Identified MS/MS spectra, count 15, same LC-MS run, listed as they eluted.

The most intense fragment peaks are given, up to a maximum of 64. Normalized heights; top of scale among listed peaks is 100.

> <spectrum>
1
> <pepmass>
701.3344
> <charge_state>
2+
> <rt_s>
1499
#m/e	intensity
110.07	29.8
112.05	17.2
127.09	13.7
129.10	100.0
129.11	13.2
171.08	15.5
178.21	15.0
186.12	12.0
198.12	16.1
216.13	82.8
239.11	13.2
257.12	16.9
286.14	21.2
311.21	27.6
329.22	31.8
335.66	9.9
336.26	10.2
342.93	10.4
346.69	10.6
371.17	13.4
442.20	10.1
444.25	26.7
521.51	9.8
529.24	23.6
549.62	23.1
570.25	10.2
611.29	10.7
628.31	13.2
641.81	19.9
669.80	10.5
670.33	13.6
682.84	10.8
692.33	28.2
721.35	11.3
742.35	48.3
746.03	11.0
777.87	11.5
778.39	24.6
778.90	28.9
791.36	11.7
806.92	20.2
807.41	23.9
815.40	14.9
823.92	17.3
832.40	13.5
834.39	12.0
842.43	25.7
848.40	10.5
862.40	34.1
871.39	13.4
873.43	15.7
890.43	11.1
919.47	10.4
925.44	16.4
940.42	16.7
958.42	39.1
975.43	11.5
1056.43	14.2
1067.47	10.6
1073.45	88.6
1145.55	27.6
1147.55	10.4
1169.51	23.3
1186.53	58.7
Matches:
* SKIDSEGGVSANHT (secure, 99%)
Assigned peaks:
110.07  H immonium
198.12  b2-H2O
216.13  b2
239.11  y2-H2O
257.12  y2
311.21  b3-H2O
329.22  b3
371.17  y3
442.20  y4
444.25  b4
529.24  y5
628.31  y6
641.81  b13²⁺
692.33  precursor-H2O²⁺
742.35  y8
871.39  y9
873.43  b9
940.42  y10-H2O
958.42  y10
1056.43  y11-NH3
1073.45  y11
1145.55  b12
1169.51  y12-NH3
1186.53  y12

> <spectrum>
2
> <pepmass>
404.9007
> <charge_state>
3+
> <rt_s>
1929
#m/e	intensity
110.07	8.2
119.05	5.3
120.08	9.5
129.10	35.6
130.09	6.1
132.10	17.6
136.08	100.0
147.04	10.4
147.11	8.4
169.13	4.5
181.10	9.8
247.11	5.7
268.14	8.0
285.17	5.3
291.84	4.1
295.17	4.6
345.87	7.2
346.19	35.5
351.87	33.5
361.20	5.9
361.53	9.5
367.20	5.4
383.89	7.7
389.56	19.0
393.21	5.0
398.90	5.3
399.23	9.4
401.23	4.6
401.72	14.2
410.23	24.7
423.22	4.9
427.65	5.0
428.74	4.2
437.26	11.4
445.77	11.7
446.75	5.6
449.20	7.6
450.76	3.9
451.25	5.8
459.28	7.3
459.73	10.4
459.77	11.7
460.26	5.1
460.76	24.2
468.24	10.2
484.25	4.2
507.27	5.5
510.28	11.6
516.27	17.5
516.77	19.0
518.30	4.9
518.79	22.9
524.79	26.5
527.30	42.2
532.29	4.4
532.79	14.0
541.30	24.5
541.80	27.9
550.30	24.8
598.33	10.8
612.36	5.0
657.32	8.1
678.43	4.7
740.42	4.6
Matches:
* QRYSKRVYI (secure, 99%)
Assigned peaks:
132.10  y1
136.08  Y immonium
285.17  b2
295.17  y2
398.90  precursor-H2O³⁺
399.23  precursor-NH3³⁺
401.23  b6-H2O²⁺
401.72  b6-NH3²⁺
410.23  b6²⁺
450.76  b7-H2O²⁺
451.25  b7-NH3²⁺
459.77  b7²⁺
532.29  b8-H2O²⁺
532.79  b8-NH3²⁺
541.30  b8²⁺
541.80  b8²⁺ iso1
678.43  y5

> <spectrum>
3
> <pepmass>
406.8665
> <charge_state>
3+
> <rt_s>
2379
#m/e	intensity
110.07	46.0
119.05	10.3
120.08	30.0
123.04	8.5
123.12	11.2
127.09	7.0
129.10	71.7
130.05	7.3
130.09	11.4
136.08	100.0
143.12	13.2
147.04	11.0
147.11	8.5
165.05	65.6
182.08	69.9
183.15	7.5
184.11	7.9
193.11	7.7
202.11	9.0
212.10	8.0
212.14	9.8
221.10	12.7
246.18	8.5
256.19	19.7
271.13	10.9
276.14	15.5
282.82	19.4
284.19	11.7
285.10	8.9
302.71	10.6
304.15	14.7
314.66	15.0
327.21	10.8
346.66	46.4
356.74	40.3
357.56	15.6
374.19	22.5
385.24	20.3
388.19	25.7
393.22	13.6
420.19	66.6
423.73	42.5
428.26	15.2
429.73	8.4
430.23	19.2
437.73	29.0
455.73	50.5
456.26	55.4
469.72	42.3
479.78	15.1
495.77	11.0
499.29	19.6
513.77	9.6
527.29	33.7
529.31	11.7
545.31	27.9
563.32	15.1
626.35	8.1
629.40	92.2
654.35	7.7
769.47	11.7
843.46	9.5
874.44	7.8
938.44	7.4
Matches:
* HM[+15.9949]HNRFVVY (secure, 99%)
Assigned peaks:
110.07  H immonium
120.08  F immonium
136.08  Y immonium
182.08  y1
221.10  b2-CH4SO
285.10  b2
346.66  b5²⁺
420.19  b6²⁺
469.72  b7²⁺
527.29  y4
874.44  b7-CH4SO
938.44  b7

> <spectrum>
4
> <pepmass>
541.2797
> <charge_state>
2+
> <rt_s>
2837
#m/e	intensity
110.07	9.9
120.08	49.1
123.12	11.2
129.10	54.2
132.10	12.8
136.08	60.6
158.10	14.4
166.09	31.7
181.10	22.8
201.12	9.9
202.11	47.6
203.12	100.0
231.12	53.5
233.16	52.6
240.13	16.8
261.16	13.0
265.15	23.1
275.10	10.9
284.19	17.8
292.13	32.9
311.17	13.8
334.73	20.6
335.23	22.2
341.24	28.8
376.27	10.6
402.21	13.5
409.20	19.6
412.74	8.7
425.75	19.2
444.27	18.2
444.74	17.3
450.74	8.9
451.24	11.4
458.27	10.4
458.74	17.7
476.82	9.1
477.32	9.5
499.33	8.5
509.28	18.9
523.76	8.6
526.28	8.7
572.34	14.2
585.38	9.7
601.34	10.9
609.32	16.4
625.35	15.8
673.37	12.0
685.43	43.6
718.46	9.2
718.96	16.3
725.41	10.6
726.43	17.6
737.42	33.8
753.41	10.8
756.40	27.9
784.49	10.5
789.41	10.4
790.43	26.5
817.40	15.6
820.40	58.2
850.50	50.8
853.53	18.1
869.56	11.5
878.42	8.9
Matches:
* YQM[+15.9949]KIHVF (probable, 95%)
Assigned peaks:
110.07  H immonium
120.08  F immonium
136.08  Y immonium
166.09  y1
265.15  y2
275.10  b2-NH3
292.13  b2
402.21  y3
409.20  b6²⁺
451.24  y7-NH3²⁺
458.74  b7²⁺
509.28  precursor-CH4SO²⁺
526.28  internal M[+15.9949]KIH
726.43  y6-CH4SO
753.41  b6-CH4SO
790.43  y6
817.40  b6
Another precursor seems to contribute: MVIKEKSVF, 2+, precursor 540.81. Ions: b2 231.12, b5 601.34, y5 609.32, y6 737.42, y7 850.50

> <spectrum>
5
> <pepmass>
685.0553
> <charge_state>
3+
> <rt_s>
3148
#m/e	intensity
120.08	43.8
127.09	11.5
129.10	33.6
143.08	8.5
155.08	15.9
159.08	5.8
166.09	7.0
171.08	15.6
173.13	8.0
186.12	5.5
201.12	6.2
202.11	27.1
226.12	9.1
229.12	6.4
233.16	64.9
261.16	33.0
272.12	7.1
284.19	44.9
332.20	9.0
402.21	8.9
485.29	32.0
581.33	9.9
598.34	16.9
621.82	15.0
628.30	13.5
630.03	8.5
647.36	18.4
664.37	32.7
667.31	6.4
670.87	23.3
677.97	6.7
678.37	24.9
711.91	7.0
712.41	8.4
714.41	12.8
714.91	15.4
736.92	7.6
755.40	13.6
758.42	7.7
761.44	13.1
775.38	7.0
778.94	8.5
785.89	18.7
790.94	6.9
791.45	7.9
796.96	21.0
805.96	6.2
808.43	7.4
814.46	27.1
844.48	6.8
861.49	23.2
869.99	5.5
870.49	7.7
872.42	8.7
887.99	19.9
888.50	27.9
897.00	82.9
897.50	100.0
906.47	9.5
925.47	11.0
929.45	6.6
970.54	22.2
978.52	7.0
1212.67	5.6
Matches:
* LFAEAVQKSRKVDSKSLF (secure, 99%)
Assigned peaks:
120.08  F immonium
166.09  y1
233.16  a2
261.16  b2
272.12  internal AEA
332.20  b3
581.33  y5
598.34  y16³⁺
647.36  y17³⁺
711.91  y12²⁺
712.41  y12²⁺ iso1
736.92  b13²⁺
761.44  y13²⁺
796.96  y14²⁺
844.48  b15²⁺
861.49  y15²⁺
887.99  b16²⁺
888.50  b16²⁺ iso1
897.00  y16²⁺
897.50  y16²⁺ iso1
970.54  y17²⁺

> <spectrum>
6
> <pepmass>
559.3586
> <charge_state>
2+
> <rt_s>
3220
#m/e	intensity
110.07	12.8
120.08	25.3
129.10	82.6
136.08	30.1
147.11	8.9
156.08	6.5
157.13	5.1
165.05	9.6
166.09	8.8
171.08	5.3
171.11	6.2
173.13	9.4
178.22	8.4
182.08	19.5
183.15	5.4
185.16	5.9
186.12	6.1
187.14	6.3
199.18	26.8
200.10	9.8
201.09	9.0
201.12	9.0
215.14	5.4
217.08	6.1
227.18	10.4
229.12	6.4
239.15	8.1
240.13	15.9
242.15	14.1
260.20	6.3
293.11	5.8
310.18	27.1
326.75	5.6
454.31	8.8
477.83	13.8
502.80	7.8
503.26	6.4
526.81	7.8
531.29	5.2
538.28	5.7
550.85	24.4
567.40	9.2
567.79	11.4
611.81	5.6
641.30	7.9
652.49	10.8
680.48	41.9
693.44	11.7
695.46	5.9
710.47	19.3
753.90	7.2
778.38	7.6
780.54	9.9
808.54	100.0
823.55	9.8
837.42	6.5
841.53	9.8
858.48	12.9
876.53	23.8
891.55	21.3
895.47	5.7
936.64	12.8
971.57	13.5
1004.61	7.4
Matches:
* LLARLIQKY (secure, 99%)
Assigned peaks:
136.08  Y immonium
182.08  y1
199.18  a2
227.18  b2
310.18  y2
454.31  b4
550.85  precursor-NH3²⁺
567.40  b5
652.49  a6
680.48  b6
780.54  a7
808.54  b7
891.55  y7
936.64  b8

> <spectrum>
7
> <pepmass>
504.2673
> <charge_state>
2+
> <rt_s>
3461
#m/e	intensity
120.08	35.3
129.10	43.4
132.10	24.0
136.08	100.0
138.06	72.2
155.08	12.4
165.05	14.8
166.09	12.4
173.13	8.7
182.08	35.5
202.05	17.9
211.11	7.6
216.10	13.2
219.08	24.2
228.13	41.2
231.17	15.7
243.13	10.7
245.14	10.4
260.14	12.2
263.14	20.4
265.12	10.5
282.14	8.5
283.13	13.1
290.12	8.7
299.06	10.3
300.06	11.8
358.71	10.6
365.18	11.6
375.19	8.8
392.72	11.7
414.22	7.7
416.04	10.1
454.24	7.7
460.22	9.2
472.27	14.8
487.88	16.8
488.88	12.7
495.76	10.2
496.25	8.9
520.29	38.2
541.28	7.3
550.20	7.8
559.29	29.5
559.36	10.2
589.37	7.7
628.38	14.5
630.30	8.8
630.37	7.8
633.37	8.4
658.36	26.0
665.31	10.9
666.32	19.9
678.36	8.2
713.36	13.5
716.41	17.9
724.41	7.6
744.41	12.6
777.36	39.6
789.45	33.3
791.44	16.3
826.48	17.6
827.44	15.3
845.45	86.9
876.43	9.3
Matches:
* AM[+15.9949]AEMKVVL (probable, 90%)
Assigned peaks:
132.10  y1
155.08  b2-CH4SO
219.08  b2
231.17  y2
290.12  b3
472.27  precursor-CH4SO²⁺
495.76  precursor-NH3²⁺
550.20  b5
589.37  y5
713.36  b7-CH4SO
777.36  b7
789.45  y7
876.43  b8

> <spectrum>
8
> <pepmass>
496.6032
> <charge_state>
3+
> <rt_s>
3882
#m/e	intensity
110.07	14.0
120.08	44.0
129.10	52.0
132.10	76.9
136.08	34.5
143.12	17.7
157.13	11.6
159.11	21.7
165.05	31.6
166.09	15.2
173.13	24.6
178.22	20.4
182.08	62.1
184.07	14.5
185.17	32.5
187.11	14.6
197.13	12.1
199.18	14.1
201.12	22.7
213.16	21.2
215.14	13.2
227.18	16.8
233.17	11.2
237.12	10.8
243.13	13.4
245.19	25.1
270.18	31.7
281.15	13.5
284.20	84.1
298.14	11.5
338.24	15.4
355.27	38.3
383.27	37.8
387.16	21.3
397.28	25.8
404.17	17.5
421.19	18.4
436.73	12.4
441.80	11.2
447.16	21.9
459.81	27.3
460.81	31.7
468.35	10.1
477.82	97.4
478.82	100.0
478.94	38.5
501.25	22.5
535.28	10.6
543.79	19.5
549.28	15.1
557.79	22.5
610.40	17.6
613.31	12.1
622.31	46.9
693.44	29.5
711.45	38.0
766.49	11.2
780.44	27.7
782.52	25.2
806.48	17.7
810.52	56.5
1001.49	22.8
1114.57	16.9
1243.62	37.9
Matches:
* KDGKTLNDELEII (probable, 90%)
Assigned peaks:
132.10  y1
227.18  y2-H2O
245.19  y2
436.73  b8²⁺
501.25  b9²⁺
549.28  b10-NH3²⁺
557.79  b10²⁺
613.31  b11-H2O²⁺
622.31  b11²⁺
1001.49  b9
1114.57  b10
1243.62  b11

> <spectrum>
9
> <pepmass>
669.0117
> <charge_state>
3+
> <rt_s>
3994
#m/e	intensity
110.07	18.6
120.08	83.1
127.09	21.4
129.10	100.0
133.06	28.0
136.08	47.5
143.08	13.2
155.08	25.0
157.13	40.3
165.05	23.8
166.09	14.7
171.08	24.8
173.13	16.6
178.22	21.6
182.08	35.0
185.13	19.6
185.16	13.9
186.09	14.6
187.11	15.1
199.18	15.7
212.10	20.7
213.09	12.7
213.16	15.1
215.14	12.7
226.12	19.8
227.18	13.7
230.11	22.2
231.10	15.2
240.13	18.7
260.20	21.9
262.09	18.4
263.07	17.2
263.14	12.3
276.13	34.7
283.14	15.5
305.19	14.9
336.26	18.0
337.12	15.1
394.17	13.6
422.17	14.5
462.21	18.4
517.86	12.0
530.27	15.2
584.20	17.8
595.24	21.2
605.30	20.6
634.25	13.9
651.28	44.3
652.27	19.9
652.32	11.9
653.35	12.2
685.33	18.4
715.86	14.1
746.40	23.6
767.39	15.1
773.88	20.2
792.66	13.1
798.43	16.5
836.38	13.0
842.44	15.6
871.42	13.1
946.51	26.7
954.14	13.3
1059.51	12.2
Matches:
* AIAKAIDDNM[+15.9949]SLDEIEKL (probable, 90%)
Assigned peaks:
157.13  a2
185.13  b2
260.20  y2
530.27  b10²⁺
746.40  y6
798.43  b8
842.44  y7-NH3
946.51  y8
1059.51  b10

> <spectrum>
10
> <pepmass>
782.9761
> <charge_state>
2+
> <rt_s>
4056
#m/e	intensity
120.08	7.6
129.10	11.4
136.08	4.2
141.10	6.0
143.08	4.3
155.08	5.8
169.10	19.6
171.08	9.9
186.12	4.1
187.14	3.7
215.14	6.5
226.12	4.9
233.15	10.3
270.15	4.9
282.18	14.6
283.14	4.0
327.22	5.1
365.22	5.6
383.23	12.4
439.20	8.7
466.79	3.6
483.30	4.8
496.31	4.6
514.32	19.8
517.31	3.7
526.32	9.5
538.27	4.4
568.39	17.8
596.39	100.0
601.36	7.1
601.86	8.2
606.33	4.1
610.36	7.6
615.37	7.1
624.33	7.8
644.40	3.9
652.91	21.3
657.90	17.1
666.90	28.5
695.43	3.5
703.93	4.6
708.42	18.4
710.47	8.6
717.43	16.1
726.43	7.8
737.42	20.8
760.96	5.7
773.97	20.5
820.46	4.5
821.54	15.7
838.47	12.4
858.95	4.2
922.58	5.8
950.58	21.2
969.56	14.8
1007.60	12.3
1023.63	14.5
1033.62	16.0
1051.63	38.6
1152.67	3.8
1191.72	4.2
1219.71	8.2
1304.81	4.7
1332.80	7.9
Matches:
* GLRVGIPKETPALTI (secure, 99%)
Assigned peaks:
141.10  internal PA-CO
169.10  internal PA
215.14  y2-H2O
233.15  y2
270.15  internal TPA
282.18  internal PAL
327.22  b3
383.23  internal TPAL
466.79  b9-H2O²⁺
483.30  b5
496.31  y5-H2O
514.32  y5
517.31  b10-H2O²⁺
526.32  b10²⁺
568.39  a6
596.39  b6
601.36  b12-H2O²⁺
601.86  b12-H2O²⁺ iso1
610.36  b12²⁺
615.37  y6
624.33  internal PKETPA
657.90  b13-H2O²⁺
666.90  b13²⁺
708.42  b14-H2O²⁺
717.43  b14²⁺
773.97  precursor-H2O²⁺
821.54  b8
922.58  a9
950.58  b9
969.56  y9
1023.63  a10
1033.62  b10-H2O
1051.63  b10
1191.72  a12
1219.71  b12
1304.81  a13
1332.80  b13

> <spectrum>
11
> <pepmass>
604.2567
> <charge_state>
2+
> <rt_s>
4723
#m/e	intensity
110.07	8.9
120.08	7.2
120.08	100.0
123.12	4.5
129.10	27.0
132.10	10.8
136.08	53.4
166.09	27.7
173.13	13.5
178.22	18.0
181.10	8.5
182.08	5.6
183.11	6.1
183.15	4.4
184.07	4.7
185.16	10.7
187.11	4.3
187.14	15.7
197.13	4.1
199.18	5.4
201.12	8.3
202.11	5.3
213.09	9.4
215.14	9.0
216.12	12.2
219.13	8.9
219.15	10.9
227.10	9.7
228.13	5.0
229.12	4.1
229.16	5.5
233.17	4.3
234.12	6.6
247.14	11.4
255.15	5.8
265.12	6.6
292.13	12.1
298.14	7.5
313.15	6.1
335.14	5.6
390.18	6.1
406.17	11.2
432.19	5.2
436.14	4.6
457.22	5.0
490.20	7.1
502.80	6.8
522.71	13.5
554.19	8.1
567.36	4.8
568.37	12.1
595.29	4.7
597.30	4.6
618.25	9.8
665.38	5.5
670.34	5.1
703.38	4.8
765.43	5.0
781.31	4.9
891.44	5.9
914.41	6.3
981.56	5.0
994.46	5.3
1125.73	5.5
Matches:
* YQNPDYNFF (secure, 99%)
Assigned peaks:
120.08  F immonium
136.08  Y immonium
166.09  y1
292.13  b2
313.15  y2
406.17  b3
490.20  internal NPDY
618.25  b5
781.31  b6

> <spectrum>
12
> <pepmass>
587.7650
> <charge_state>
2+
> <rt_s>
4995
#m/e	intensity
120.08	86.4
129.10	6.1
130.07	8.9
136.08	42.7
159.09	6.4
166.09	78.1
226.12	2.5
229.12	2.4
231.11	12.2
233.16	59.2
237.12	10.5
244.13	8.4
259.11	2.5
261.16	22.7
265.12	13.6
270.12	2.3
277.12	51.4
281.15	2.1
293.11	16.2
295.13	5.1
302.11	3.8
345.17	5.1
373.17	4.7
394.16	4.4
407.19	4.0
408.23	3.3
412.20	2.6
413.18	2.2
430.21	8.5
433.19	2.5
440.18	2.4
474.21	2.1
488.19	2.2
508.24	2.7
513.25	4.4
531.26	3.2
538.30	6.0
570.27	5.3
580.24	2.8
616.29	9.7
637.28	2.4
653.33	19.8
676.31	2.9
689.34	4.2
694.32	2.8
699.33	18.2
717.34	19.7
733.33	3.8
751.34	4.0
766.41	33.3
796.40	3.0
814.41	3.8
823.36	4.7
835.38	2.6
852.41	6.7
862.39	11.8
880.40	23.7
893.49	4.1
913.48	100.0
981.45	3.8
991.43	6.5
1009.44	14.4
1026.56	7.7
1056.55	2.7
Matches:
* KDWWTYEF (secure, 99%)
Assigned peaks:
120.08  F immonium
136.08  Y immonium
159.09  W immonium
166.09  y1
226.12  b2-H2O
237.12  internal TY-CO
244.13  b2
265.12  internal TY
277.12  y2-H2O
293.11  internal YE
295.13  y2
302.11  internal DW
373.17  internal WW
394.16  internal TYE
412.20  b3-H2O
413.18  b3-NH3
430.21  b3
440.18  y3-H2O
474.21  internal WWT
488.19  internal DWW
580.24  internal WTYE
616.29  b4
689.34  a5
699.33  b5-H2O
717.34  b5
852.41  a6
862.39  b6-H2O
880.40  b6
981.45  a7
991.43  b7-H2O
1009.44  b7

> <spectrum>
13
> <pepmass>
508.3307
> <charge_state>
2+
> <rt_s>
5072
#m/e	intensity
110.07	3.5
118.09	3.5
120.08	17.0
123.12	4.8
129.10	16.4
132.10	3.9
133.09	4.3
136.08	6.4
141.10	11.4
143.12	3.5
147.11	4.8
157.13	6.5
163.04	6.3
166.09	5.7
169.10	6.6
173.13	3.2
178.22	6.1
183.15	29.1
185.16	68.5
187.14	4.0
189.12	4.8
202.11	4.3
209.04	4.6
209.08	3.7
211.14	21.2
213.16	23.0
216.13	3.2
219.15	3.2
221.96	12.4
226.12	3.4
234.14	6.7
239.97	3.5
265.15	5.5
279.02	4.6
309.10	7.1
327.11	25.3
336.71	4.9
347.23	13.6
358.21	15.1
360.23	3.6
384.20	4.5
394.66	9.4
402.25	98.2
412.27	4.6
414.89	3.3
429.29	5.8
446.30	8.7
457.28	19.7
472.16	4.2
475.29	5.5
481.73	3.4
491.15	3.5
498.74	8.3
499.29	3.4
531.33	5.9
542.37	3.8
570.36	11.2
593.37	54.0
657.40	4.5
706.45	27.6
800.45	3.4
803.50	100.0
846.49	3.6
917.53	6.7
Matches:
* VLPLFVLSK (secure, 99%)
Assigned peaks:
120.08  F immonium
129.10  y1-H2O
147.11  y1
183.15  internal LP-CO
185.16  a2
211.14  internal LP
213.16  b2
216.13  y2-H2O
234.14  y2
347.23  y3
358.21  internal PLF
360.23  internal LFV
402.25  y7²⁺
446.30  y4
457.28  internal PLFV
542.37  a5
570.36  b5
593.37  y5
657.40  internal PLFVLS
706.45  y6
803.50  y7

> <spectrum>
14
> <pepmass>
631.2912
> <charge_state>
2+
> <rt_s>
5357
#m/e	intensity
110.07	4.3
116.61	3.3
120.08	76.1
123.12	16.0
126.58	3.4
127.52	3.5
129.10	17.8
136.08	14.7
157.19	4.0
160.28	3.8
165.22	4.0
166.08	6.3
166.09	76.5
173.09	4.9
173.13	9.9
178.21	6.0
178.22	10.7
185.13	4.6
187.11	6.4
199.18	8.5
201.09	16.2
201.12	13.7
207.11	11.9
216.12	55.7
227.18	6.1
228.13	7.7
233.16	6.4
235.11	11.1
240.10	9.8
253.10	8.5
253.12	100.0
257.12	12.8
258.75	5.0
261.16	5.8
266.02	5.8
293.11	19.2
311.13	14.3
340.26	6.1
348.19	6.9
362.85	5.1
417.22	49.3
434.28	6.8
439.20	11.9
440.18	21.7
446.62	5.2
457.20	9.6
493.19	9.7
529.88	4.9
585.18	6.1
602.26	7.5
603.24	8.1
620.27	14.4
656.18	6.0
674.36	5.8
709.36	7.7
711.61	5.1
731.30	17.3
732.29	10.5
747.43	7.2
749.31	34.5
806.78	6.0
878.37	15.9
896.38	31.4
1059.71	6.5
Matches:
* QQAEYEFLSF (secure, 99%)
Assigned peaks:
120.08  F immonium
136.08  Y immonium
166.09  y1
173.09  internal AE-CO
173.13  internal LS-CO
201.09  internal AE
201.12  internal LS
233.16  internal FL-CO
235.11  y2-H2O
240.10  b2-NH3
253.12  y2
257.12  b2
261.16  internal FL
293.11  internal EY
311.13  b3-NH3
348.19  y3-H2O
439.20  b4-H2O
440.18  b4-NH3
457.20  b4
493.19  internal AEYE
602.26  b5-H2O
603.24  b5-NH3
620.27  b5
731.30  b6-H2O
732.29  b6-NH3
749.31  b6
878.37  b7-H2O
896.38  b7

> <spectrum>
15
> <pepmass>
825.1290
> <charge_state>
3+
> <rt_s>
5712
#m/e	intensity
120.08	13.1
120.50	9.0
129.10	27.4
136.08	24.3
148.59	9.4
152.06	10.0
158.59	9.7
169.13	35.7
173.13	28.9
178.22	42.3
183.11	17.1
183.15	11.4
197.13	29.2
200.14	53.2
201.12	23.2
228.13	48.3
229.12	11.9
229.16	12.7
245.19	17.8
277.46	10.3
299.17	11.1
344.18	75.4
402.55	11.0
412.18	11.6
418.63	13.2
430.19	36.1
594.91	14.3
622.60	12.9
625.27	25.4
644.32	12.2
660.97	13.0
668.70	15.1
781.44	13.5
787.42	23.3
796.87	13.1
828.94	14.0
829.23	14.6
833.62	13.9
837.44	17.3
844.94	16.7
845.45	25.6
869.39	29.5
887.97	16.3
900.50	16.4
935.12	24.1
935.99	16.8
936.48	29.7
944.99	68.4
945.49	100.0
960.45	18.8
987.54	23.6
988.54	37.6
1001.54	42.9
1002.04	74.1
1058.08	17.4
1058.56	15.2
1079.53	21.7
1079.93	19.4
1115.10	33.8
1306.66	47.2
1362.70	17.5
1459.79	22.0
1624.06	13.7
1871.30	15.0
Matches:
* SLNDITAKERFSPLTTNLINLL (probable, 90%)
Assigned peaks:
120.08  F immonium
173.13  a2
183.11  b2-H2O
201.12  b2
245.19  y2
412.18  b4-H2O
430.19  b4
644.32  b6
837.44  b15²⁺
887.97  b16²⁺
935.99  b17-H2O²⁺
936.48  b17-NH3²⁺
944.99  b17²⁺
945.49  b17²⁺ iso1
1001.54  b18²⁺
1002.04  b18²⁺ iso1
1058.08  b19²⁺
1115.10  b20²⁺
1362.70  b12

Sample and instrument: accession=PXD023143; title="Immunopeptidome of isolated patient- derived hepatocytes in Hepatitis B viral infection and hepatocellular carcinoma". The sample under study is from Homo sapiens. Digestion protocol: none (no protease). Fragmentation by HCD; spectra measured on Orbitrap Fusion Lumos.